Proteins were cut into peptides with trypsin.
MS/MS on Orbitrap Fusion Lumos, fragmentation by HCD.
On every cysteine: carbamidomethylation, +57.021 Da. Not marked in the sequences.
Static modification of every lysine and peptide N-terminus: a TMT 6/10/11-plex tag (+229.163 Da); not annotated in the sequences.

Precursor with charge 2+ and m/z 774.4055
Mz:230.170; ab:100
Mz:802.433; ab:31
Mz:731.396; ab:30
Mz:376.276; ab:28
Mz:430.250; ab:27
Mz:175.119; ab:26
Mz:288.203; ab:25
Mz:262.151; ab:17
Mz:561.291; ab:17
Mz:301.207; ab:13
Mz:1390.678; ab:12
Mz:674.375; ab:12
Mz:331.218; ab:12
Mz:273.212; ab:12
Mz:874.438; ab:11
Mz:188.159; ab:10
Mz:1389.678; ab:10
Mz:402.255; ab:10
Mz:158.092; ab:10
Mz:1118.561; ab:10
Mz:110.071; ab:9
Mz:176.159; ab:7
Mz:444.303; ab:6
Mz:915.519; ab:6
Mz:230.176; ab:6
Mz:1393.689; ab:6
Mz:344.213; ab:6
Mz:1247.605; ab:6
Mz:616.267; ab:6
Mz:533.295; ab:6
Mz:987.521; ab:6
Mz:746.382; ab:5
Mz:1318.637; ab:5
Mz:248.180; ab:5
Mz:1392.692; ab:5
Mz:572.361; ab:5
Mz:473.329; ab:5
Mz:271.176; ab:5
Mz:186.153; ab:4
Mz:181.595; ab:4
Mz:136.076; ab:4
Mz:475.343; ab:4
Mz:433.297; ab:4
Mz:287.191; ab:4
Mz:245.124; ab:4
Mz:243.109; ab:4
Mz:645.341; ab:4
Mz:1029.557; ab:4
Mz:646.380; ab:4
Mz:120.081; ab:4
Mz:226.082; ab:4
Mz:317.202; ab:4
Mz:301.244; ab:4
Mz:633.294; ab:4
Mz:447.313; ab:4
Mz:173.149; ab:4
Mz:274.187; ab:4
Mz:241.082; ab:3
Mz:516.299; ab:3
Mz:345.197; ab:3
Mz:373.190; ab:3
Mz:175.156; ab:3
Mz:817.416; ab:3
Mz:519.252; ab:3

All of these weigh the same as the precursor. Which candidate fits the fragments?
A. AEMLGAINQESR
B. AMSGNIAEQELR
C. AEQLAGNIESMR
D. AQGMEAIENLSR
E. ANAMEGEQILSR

The answer is A. Series b and y, matched ions: 18 for A, 5 for B, 5 for C, 8 for D and 6 for E.

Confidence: 0.99
Labelled peaks: y_1 = 175.119, y_2 = 262.151, y_4 = 519.252, y_5 = 633.294, y_6 = 746.382, y_7 = 817.416, y_8 = 874.438, y_9 = 987.521, y_10 = 1118.561, y_11 = 1247.605, b_1 = 301.207, b_2 = 430.250, b_3 = 561.291, b_4 = 674.375, b_5 = 731.396, b_6 = 802.433, b_7 = 915.519, b_8 = 1029.557, y_1-NH3 = 158.092, y_2-NH3 = 245.124, y_5-NH3 = 616.267, a_1 = 273.212, a_2 = 402.255, a_3 = 533.295, a_4 = 646.380, internal-NQ = 243.109, internal-MLGA = 373.190, whole tag = 230.170